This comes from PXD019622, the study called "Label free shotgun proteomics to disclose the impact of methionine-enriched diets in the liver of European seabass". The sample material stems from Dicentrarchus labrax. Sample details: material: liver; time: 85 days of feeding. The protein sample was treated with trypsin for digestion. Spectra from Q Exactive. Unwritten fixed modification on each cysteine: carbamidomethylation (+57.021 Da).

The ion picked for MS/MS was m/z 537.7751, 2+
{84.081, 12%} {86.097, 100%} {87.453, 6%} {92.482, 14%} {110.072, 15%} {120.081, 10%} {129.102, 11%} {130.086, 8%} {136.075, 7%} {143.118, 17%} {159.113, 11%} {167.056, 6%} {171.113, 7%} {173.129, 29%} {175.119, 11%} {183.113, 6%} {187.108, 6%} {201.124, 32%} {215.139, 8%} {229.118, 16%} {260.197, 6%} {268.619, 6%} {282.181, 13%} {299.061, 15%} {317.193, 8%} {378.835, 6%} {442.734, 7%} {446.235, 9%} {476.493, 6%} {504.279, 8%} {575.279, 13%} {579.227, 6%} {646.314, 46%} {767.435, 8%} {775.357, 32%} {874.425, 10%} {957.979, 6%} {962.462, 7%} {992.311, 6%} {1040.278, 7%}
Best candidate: LSVEAEEAAR
Probability correct: 0.99
Modifications: none; Molecular formula: C44H75N13O18; Calculated mass: 1073.5353 Da; Mass error: +0.3 ppm; Explained intensity: 62%; Bond coverage: 7 of 9
Explained peaks: 86.097 (imm L/I); 646.314 (y6); 201.124 (b2); 775.357 (y7); 173.129 (a2); 229.118 (int(VE)); 575.279 (y5); 282.181 (b3-H2O); 175.119 (y1); 159.113 (int(SV-CO)); 874.425 (y8); 446.235 (y4); 317.193 (y3); 187.108 (int(SV)); 183.113 (b2-H2O)